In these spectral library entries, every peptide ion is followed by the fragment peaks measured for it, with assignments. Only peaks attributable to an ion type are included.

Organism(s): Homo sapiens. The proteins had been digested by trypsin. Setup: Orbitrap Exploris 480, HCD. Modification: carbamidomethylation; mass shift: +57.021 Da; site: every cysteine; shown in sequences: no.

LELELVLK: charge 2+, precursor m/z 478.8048
[130.086]=319 "y1-NH3",[147.113]=501 "y1",[215.139]=1000 "a2",[243.134]=602 "b2",[260.197]=337 "y2"
[356.220]=191 "b3",[472.352]=239 "y4",[714.478]=984 "y6",[843.513]=401 "y7"
Probability: 99%

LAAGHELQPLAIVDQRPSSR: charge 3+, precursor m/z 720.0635
[110.072]=267 "immonium H",[157.133]=152 "a2",[175.118]=213 "y1",[185.128]=201 "b2",[313.189]=196 "b4"
[365.701]=1000 "y6(2+)",[422.252]=259 "a5",[446.229]=145 "y4",[450.248]=249 "b5",[551.302]=134 "b11(2+)"
[579.293]=184 "b6",[585.302]=158 "y5-NH3",[658.689]=549 "y18(3+)",[669.877]=841 "y12(2+)",[713.365]=123 "y6-NH3"
[714.066]=230 "p-H2O(3+)",[714.390]=210 "p-NH3(3+)",[725.386]=113 "y13-NH3(2+)",[730.401]=282 "y6",[733.912]=311 "y13(2+)"
[790.447]=936 "y14(2+)",[820.427]=210 "b8",[845.967]=135 "y15-H2O(2+)",[846.463]=212 "y15-NH3(2+)",[854.970]=881 "y15(2+)"
[923.508]=192 "y16(2+)",[952.016]=262 "y17(2+)",[952.519]=341 "y17(2+) M+1",[1428.791]=152 "b14"
Probability: 99%

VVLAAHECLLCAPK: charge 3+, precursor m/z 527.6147
[110.072]=782 "immonium H",[129.102]=704 "y1-H2O",[130.086]=272 "y1-NH3",[147.113]=572 "y1",[171.149]=1000 "a2"
[199.144]=263 "b2",[244.166]=724 "y2",[475.241]=159 "y4",[564.272]=280 "y9(2+)",[599.799]=143 "y10(2+)"
[635.310]=225 "y11(2+)",[691.855]=510 "y12(2+)",[741.397]=156 "y13(2+)",[861.430]=160 "y7",[990.484]=225 "y8"
Probability: 99%